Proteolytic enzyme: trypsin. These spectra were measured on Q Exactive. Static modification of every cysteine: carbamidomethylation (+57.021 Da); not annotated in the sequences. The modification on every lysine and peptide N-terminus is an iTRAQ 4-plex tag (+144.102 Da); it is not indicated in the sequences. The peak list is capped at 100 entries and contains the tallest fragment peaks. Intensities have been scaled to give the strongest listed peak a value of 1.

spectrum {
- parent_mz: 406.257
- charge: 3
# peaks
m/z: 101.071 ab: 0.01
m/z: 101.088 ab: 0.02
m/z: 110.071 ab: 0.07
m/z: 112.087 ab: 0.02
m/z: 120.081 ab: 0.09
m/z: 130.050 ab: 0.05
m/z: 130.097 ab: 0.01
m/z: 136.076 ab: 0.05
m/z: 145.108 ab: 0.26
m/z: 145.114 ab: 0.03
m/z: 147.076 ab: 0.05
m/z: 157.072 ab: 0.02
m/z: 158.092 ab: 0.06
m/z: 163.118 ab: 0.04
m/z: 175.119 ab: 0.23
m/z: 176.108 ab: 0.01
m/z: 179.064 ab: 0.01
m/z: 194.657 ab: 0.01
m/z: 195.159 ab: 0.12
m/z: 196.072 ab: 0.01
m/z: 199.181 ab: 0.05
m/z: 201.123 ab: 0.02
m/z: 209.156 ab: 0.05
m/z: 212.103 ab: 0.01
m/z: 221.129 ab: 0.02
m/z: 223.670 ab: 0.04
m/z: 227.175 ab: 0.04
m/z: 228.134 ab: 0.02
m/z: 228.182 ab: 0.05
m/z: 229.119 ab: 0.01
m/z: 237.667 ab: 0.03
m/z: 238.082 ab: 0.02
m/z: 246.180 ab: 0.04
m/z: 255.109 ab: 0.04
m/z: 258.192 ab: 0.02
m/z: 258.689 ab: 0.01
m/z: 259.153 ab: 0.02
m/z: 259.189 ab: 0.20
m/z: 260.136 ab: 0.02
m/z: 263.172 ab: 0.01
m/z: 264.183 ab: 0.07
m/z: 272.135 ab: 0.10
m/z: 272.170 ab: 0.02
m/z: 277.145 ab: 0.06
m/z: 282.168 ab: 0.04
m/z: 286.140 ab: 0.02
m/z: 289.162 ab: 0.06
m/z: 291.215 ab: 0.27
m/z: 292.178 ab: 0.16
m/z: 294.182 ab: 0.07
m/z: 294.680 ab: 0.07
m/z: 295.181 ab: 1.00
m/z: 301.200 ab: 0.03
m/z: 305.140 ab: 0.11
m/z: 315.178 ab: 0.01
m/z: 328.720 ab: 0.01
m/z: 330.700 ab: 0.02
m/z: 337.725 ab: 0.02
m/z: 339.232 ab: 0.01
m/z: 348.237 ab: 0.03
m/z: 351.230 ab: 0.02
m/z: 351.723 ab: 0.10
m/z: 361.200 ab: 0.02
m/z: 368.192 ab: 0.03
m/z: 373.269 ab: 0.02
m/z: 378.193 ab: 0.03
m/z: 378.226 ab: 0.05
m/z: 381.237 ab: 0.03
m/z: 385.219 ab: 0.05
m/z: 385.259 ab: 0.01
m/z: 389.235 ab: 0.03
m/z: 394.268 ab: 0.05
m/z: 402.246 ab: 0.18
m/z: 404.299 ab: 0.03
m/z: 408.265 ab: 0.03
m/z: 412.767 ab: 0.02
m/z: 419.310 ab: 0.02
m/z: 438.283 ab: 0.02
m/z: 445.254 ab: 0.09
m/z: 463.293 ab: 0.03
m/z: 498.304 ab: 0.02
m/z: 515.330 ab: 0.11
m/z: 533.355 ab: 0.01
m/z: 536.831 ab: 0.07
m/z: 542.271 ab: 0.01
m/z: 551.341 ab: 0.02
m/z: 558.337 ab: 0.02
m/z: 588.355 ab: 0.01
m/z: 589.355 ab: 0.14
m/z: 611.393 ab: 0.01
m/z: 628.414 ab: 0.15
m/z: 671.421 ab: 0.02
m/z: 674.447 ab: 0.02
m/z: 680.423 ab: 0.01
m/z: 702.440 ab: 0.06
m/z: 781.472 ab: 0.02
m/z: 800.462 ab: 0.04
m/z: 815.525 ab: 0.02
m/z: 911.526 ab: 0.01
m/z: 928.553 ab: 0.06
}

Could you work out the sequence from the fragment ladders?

With a charge of 3+, the precursor at m/z 406.257 amounts to 1215.749 Da as a neutral molecule.

y series, reading in from the C-terminus, initial value water plus a proton (19.018):
y1 175.119: +156.101 = R
y2 289.162: +114.043 = N
y3 402.246: +113.084 = L/I
y4 515.330: +113.084 = L/I
y5 628.414: +113.084 = L/I
y7 800.462: +172.048 = maybe D + G; order not shown
Remaining mass between the last y ion and MH+: 416.29 = K(+144.10) with the terminal +144.10

Series: b; read from: N-terminus; start: a proton (1.007):
b? 589.355: +588.348 = unidentified residues
b? 702.440: +113.085 = L/I
b? 815.525: +113.085 = L/I
From the last b ion up to MH+ less water: 383.22 = unidentified residues

What the steps support is K[172.048 Da]LLLNR; they leave the rest open. L = Leu or Ile.

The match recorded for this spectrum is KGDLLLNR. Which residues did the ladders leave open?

172.048 = GD (calculated 172.048)
The peptide's calculated mass is 1215.754 Da.

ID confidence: very strong, 99%
Annotation: 295.18 [b3(2+)] | 145.11 [cleaved tag] | 175.12 [y1] | 402.25 [y3] | 628.41 [y5] | 589.36 [b3] | 515.33 [y4] | 272.14 [y2-17] | 351.72 [b4(2+)] | 158.09 [y1-17] | 702.44 [b4] | 289.16 [y2] | 385.22 [y3-17] | 199.18 [int LL-28] | 209.16 [b1(2+)] | 800.46 [y7] | 227.18 [int LL] | 237.67 [b2(2+)] | 408.27 [b5(2+)] | 112.09 [immonium R-17] | 498.30 [y4-17] | 228.13 [int LN] | 286.14 [int GDL] | 201.12 [int DL-28] | 815.53 [b5] | 674.45 [a4] | 611.39 [y5-17] | 229.12 [int DL]